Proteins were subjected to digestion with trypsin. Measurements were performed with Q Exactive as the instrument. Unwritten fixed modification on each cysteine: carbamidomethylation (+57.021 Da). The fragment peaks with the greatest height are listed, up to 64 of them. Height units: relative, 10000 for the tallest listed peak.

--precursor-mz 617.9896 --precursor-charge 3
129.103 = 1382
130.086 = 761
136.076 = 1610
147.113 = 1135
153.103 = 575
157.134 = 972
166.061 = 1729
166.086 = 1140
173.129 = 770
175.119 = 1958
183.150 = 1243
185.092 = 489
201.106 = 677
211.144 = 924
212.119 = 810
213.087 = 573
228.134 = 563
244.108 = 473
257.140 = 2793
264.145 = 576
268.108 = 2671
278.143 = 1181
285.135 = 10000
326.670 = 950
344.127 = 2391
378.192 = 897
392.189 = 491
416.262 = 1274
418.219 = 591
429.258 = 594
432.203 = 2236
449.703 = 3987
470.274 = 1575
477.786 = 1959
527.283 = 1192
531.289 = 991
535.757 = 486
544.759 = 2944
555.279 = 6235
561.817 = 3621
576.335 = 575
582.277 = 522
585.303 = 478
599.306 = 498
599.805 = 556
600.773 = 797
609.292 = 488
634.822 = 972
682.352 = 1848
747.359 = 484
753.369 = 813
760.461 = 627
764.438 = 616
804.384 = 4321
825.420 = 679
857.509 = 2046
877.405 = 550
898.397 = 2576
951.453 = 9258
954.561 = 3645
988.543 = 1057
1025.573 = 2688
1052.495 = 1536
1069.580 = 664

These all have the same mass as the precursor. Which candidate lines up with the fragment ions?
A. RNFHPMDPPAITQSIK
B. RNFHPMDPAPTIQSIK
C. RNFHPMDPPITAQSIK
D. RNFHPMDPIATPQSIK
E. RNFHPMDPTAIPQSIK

Which one? A, RNFHPMDPPAITQSIK. Matched ions (b and y): 17 for A, 15 for B, 15 for C, 14 for D and 14 for E.

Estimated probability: 0.99
Explained peaks: 555.279 [b4], 449.703 [b7 2+], 954.561 [y9], 898.397 [b7], 344.127 [int. PMD], 857.509 [y8], 477.786 [y9 2+], 129.103 [y1-H2O], 527.283 [a4], 278.143 [b4 2+], 147.113 [y1], 326.670 [b5 2+], 753.369 [b13 2+], 130.086 [y1-NH3], 1069.580 [y10], 760.461 [y7], 429.258 [y8 2+], 418.219 [b3], 576.335 [y5], 582.277 [b10 2+], 392.189 [b6 2+]
Likely interfering peptide: FHFGTDDLAGR (2+), giving 175.119 [y1], 285.135 [b2], 416.262 [y4], 432.203 [b3], 531.289 [y5], 747.359 [y7], 804.384 [y8], 951.453 [y9]